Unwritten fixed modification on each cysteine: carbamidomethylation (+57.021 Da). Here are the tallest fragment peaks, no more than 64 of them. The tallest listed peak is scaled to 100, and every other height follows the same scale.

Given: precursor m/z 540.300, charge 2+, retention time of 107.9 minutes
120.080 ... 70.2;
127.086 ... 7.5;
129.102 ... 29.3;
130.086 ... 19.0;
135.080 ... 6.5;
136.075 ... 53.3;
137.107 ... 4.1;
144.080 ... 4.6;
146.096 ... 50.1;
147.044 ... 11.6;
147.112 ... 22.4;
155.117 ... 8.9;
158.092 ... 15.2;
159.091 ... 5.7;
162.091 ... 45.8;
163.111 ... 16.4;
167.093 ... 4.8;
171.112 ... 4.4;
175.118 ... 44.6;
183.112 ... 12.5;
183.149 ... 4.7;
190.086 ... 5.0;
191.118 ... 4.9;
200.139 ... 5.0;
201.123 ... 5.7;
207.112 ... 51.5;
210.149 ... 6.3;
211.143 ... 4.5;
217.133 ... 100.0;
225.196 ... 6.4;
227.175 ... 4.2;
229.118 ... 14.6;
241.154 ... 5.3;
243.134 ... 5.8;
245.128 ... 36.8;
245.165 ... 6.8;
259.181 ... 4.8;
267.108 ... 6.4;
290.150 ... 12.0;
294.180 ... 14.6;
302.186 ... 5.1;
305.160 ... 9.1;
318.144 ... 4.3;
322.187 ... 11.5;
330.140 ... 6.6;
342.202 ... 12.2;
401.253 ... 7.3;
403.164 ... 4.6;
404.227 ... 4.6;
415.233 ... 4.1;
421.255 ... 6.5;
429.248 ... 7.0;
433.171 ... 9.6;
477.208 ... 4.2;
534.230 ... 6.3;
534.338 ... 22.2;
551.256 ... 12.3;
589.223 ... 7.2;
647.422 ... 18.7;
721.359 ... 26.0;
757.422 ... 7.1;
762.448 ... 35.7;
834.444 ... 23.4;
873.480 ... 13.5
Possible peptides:
- [+26.0157]-YQDILVFR | 90%
Modifications: an acetaldehyde adduct on the N-terminus | Calculated mass: 1078.5811 Da | Share of listed intensity explained: 39% | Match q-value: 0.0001 | Protein match: Spermidine synthase (SRM, P19623) | Position in protein: 48-55 | Taxon: Homo sapiens | Precursor neutral mass: 1078.585 Da | Order taken from the database: none
Fragment ions: [(175.118, "y1"), (322.187, "y2"), (421.255, "y3"), (534.338, "y4"), (647.422, "y5"), (762.448, "y6"), (190.086, "b1"), (318.144, "b2"), (433.171, "b3"), (158.092, "y1-NH3"), (305.160, "y2-NH3"), (404.227, "y3-NH3"), (873.480, "y7-NH3"), (162.091, "a1"), (290.150, "a2"), (342.202, "internal DIL"), (120.080, "F immonium"), (136.075, "Y immonium")]

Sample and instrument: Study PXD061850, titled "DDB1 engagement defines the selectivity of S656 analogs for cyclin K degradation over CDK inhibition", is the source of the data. Taxonomy: Homo sapiens. Sample conditions: strain: OCI-AML5; material: cells. Digestion protease: trypsin. Mass spectrometer: Q Exactive HF. Fragmentation method: HCD.